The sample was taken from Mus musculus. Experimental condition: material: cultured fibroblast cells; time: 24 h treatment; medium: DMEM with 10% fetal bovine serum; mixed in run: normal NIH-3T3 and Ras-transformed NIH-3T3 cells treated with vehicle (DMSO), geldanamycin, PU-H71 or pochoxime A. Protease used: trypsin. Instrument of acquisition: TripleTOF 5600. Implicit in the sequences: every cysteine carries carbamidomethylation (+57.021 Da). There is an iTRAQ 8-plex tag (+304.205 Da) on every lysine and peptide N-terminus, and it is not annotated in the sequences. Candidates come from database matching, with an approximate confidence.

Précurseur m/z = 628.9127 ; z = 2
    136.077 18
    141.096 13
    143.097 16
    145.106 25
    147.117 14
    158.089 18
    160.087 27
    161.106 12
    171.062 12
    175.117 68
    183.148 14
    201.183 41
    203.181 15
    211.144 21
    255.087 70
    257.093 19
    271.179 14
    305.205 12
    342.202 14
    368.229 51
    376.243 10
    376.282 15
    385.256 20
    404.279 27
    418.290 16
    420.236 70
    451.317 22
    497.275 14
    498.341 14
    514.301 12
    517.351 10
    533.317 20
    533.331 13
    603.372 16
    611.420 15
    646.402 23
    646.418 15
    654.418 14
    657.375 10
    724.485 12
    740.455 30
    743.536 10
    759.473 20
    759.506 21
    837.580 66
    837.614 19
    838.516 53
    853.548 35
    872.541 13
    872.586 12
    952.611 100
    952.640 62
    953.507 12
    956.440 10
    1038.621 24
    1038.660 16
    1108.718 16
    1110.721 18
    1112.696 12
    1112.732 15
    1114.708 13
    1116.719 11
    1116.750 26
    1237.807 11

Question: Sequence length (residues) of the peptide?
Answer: The peptide is 8 residues long.

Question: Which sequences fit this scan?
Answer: DILLLPLR, 99%

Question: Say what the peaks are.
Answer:
b1	420.236
y1	175.117
y7	837.580
y3-NH3	368.229
b3	646.402
b4	759.506
b2	533.317
y3	385.256
y1-NH3	158.089
y5	611.420
y2-NH3	271.179
y4	498.341
b5	872.586

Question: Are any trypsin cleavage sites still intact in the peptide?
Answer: No site was missed.